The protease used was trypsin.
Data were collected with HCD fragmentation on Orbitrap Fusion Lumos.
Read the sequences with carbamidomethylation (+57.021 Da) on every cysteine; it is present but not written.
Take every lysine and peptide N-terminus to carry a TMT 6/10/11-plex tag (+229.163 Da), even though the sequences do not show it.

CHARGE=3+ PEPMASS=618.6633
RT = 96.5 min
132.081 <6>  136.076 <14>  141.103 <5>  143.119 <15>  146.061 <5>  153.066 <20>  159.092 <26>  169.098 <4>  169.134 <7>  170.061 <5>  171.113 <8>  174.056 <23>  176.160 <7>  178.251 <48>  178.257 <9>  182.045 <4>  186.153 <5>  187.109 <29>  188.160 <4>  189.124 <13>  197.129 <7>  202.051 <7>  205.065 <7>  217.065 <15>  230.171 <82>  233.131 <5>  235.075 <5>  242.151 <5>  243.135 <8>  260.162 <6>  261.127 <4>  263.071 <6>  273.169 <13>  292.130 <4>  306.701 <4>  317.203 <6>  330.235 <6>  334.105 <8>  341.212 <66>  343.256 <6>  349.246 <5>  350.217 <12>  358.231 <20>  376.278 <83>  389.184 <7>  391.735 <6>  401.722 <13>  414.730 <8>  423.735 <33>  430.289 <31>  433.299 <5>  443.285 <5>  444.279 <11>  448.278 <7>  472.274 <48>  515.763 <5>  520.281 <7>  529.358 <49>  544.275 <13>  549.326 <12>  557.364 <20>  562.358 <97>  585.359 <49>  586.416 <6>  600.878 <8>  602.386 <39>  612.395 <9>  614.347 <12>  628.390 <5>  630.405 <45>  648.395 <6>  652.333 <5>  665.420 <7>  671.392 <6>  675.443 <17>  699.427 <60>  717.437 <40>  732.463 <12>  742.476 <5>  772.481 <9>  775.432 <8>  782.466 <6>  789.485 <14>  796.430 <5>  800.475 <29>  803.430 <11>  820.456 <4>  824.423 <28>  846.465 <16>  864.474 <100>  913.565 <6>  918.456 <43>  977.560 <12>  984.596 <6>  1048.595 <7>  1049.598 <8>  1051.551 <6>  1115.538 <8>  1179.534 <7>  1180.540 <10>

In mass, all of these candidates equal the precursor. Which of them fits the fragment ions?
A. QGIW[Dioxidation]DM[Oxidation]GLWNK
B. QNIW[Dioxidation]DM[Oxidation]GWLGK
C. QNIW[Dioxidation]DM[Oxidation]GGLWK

Option C, QNIW[Dioxidation]DM[Oxidation]GGLWK. Matching the b and y ions to the spectrum gives 3 for A, 10 for B and 12 for C.

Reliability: 90%
Assigned peaks: 159.092 = imm. W; 230.171 = whole tag; 273.169 = y2-NH3++; 330.235 = a1; 358.231 = b1; 376.278 = y1; 444.279 = a2; 472.274 = b2; 557.364 = a3; 562.358 = y2; 585.359 = b3; 675.443 = y3; 732.463 = y4; 775.432 = a4; 789.485 = y5; 803.430 = b4; 918.456 = b5; 1051.551 = y7; 1115.538 = b8-CH4SO; 1179.534 = b8; 1180.540 = b8 iso1